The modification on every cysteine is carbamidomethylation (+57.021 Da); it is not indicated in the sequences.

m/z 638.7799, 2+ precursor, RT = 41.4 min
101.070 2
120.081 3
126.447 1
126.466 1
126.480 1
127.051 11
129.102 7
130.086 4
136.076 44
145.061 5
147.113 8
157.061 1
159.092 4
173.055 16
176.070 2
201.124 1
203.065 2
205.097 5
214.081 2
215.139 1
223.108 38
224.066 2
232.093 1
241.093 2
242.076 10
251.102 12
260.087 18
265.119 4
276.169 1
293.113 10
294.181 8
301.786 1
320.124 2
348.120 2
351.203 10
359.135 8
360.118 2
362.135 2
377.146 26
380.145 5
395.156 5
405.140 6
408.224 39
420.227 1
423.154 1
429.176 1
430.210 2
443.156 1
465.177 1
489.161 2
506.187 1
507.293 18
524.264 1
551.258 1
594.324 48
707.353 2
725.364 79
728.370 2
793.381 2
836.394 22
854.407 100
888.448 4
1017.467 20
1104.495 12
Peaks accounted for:
120.081: immonium F
129.102: y1-H2O
130.086: y1-NH3
136.076: immonium Y
145.061: a2
147.113: y1
173.055: b2
203.065: internal DS
205.097: internal GF
223.108: internal SY-CO
232.093: a3
242.076: b3-H2O
251.102: internal SY
260.087: b3
265.119: internal YE-CO
276.169: y2-H2O
293.113: internal YE
294.181: y2
348.120: internal EMS
351.203: y3
362.135: internal SYE-H2O
380.145: internal SYE
395.156: a4
405.140: b4-H2O
408.224: y4
423.154: b4
507.293: y5
594.324: y6
707.353: y7-H2O
725.364: y7
836.394: y8-H2O
854.407: y8
1017.467: y9
1104.495: y10
Likeliest peptide: GDSYEMSVGGFK
P(correct): 0.99
Modified residues: none | Formula: C55H81N13O20S | Calculated monoisotopic mass: 1275.5442 Da | Matched intensity: 86% | Cleavages seen: 10 of 11 | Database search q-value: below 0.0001 | From protein: alpha-amylase (SMACR_03618, A0A8S9A1M9) | Residues: 440-451 | Organism: Sordaria macrospora | Order not fixed by the main ion series: G1-D2

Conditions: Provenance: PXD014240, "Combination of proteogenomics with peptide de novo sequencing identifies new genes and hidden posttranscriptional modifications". Sample species: Sordaria macrospora. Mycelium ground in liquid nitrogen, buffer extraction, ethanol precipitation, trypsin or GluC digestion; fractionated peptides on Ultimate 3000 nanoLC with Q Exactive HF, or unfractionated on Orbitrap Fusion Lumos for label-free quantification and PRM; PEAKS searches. The sample: strain: R19027 (wild type); genotype: wild type; genome: PRJNA391581; material: mycelium; time: 7 days; medium: BMM liquid medium; method: trypsin digestion, pH 8. Digestion: trypsin.